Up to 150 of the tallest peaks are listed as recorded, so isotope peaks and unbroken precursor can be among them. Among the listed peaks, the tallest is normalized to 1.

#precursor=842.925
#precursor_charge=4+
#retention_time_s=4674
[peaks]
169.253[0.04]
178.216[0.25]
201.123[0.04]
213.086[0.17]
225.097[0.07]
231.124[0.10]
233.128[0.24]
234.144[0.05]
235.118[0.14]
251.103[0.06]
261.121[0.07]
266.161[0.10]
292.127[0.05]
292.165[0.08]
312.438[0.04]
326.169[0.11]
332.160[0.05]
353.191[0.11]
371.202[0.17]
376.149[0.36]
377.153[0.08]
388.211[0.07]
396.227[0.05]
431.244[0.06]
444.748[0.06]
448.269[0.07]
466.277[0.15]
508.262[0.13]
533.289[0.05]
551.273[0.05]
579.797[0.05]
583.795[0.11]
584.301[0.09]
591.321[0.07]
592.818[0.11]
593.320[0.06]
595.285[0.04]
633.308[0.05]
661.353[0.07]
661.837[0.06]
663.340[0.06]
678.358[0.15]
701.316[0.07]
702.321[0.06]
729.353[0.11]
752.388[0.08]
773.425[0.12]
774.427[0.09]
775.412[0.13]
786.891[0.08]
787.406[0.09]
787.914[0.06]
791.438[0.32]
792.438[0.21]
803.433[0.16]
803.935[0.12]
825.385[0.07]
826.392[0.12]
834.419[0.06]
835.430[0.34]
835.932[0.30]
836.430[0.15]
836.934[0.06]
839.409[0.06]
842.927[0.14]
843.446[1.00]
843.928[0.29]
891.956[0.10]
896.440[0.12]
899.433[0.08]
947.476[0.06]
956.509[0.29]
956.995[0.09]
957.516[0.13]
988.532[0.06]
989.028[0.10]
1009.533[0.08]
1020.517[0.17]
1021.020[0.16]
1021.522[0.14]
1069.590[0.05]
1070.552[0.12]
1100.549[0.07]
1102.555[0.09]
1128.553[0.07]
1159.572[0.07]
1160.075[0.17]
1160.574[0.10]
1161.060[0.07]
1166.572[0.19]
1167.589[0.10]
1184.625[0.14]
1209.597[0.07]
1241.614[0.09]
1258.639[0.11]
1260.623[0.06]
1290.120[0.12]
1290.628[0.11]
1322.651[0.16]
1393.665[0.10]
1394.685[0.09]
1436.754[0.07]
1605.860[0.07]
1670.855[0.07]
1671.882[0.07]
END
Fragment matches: 234.14: y2, 371.20: y3, 508.26: y4, 896.44: y7, 1009.53: y8, 1322.65: y11, 661.84: y11 2+, 786.89: y13 2+, 835.43: y14 2+, 956.51: y16 2+, 1020.52: y18 2+, 1159.57: y20 2+, 266.16: b2, 353.19: b3, 466.28: b4, 678.36: b6, 791.44: b7, 396.23: b7 2+, 444.75: b8 2+, 1166.57: b10, 583.80: b10 2+, 729.35: b13 2+, 787.41: b21 3+, 1605.86: y14-CH4SO, 803.43: y14-CH4SO 2+, 947.48: y16-H2O 2+, 988.53: y18-CH4SO 2+, 448.27: b4-H2O, 773.43: b7-H2O, 842.93: parent 4+, 292.13: int YGA, 326.17: int LPD, 376.15: int PYD, 388.21: int LHH, 701.32: int PDLPYD, 377.15: int PYD isotope, 584.30: b10 2+ isotope, 774.43: b7-H2O isotope, 792.44: b7 isotope, 803.94: y14-CH4SO 2+ isotope, 835.93: y14 2+ isotope, 836.43: y14 2+ 2nd isotope, 836.93: y14 2+ 3rd isotope, 989.03: y18-CH4SO 2+ isotope, 1021.02: y18 2+ isotope, 1021.52: y18 2+ 2nd isotope, 1160.08: y20 2+ isotope, 1160.57: y20 2+ 2nd isotope
First choice: KHSLPDLPYDYGALEPHINAQIM[Oxidation]QLHHSK (confidence 99%)
Modified residues: oxidation on M23
Elemental formula: C151H230N42O44S
Calculated monoisotopic mass: 3367.6772 Da
Matched intensity: 51%
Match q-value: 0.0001
Taxon: Homo sapiens
Measured neutral mass: 3367.671 Da
Termini: one end was not made by the enzyme
Residues whose order the peaks leave open: K1-H2, P5-D6, G12-A13, L14-E15, H17-I18, N19-Q21, M23-L25, S28-K29

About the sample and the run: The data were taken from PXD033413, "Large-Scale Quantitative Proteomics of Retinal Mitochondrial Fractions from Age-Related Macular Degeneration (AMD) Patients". Sample species: Homo sapiens. Sample details: material: retinal pigment epithelium, organelle-enriched fraction; clinical group: no AMD (Minnesota Grading System stage 1). The enzyme used for digestion was trypsin. Run on Orbitrap Fusion Lumos.